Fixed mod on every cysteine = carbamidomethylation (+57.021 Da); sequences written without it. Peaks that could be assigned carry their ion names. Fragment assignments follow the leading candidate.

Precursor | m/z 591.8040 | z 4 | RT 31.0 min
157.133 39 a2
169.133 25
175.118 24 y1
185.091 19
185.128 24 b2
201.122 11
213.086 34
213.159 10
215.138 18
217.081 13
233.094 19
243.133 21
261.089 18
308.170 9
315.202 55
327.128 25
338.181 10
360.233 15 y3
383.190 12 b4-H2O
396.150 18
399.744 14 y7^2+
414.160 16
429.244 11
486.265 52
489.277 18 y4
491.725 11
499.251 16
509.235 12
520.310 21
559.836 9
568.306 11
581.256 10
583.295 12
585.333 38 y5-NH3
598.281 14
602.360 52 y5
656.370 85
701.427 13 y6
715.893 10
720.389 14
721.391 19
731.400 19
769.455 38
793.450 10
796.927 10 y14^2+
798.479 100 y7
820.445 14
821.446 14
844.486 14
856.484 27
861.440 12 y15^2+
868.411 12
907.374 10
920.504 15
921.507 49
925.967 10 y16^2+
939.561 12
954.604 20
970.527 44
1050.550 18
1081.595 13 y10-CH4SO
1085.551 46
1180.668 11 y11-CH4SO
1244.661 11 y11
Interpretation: LATDLEEYGKVEAM(ox)PVLEGKR 0.99
Molecular formula: C103H170N26O35S | Precursor mass error: -7.3 ppm | Bond coverage: 11 of 20 | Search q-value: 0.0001 | Organism: Flavobacterium johnsoniae | Neutral mass: 2363.187 Da | Order not fixed by the main ion series: L1-A2, T3-L5, Y8-K10, V11-M14, G19-K20

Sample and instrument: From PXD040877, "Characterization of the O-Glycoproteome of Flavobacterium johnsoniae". The origin of the sample is Flavobacterium johnsoniae UW101. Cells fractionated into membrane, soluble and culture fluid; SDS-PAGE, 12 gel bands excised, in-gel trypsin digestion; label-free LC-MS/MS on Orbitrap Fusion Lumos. Conditions of this sample: strain: UW101; material: soluble fraction; extract: SDS-PAGE gel bands, trypsin digest. The digesting enzyme was trypsin. Which instrument? Orbitrap Fusion Lumos.